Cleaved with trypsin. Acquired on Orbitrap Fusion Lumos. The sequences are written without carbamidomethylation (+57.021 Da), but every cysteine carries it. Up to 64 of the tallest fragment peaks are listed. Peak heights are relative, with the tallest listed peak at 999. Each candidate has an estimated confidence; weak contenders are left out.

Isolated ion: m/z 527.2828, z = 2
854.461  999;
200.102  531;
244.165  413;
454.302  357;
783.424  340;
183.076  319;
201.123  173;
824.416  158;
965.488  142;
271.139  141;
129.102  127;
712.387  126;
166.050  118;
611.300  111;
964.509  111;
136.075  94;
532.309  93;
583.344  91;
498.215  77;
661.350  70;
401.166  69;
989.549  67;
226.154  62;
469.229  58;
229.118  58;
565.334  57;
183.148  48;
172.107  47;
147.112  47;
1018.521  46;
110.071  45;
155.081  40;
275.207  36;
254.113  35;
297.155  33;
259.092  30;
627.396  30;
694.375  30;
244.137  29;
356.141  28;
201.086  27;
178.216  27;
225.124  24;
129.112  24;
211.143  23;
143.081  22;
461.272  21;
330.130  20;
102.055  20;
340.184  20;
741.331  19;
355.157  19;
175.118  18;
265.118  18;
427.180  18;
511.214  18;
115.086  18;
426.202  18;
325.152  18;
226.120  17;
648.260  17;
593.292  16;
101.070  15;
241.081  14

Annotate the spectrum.
y1 +K 147.112
y2 +P 244.165
y4 +PL 454.302
y5 +E 583.344
y6 +E 712.387
y7 +A 783.424
y8 +A 854.461
b2 +AQ 200.102
b3 +A 271.139
y1-18 129.102
y2-18 226.154
y5-18 565.334
y6-18 694.375
y9-18 964.509
y9-17 965.488
b2-17 183.076
b3-17 254.113
b4-17 325.152
a2 172.107
int. AA-28 115.086
int. AA 143.081
int. PL-28 183.148
int. AE 201.086
int. PL 211.143
int. EE-18 241.081
int. EE 259.092
int. AEE 330.130
int. EPL 340.184
int. EEP 356.141
int. AAEE 401.166
int. AEEP 427.180
int. EEPL 469.229
Q immonium 101.070
E immonium 102.055

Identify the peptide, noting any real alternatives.
AQAAEEPLPK
ID confidence: almost certain, 99%

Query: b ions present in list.
b2 and b3.

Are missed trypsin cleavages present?
There are none.